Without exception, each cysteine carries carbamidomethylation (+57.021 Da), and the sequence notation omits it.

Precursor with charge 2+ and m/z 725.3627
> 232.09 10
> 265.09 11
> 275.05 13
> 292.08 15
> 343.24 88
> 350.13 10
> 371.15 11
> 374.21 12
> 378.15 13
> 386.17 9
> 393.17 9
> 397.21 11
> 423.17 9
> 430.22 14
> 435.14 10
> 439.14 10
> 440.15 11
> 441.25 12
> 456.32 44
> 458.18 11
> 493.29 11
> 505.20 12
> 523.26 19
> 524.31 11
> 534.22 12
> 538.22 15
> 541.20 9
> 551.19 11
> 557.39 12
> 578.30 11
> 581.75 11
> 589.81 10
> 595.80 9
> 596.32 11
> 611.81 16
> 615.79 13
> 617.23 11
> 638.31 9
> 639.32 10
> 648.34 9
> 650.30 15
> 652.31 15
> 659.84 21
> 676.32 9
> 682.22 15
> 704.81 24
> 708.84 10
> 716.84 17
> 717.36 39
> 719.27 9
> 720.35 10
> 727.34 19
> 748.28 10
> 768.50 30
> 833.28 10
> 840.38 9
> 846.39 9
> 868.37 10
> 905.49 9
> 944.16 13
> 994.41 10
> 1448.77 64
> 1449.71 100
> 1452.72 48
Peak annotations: b2 at 292.08, y3 at 343.24, b3 at 439.14, y4 at 456.32, internal-CFEN at 551.19, y11^2+ at 659.84, b5 at 682.22, p-NH3^2+ at 716.84, y7 at 768.50, b8 at 994.41, p at 1449.71
Ranked matches:
1) MCFENNVVIPVK [very high]
Modifications: only the fixed ones
Monoisotopic mass: 1448.7156 Da
Mass error: -3.3 ppm
Share of listed intensity explained: 33%
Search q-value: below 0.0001
Source protein: Uncharacterized protein TRE1 (TRE1, Q08919)

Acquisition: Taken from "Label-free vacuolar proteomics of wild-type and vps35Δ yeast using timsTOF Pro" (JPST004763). Source organism: Saccharomyces cerevisiae. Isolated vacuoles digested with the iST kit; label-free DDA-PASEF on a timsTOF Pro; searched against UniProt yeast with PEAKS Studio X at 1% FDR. Recorded for this sample: strain: BY4741; material: isolated vacuoles; genotype: vps35 deletion; time: stationary phase. The sample was digested using trypsin. The mass spectrometer was timsTOF Pro.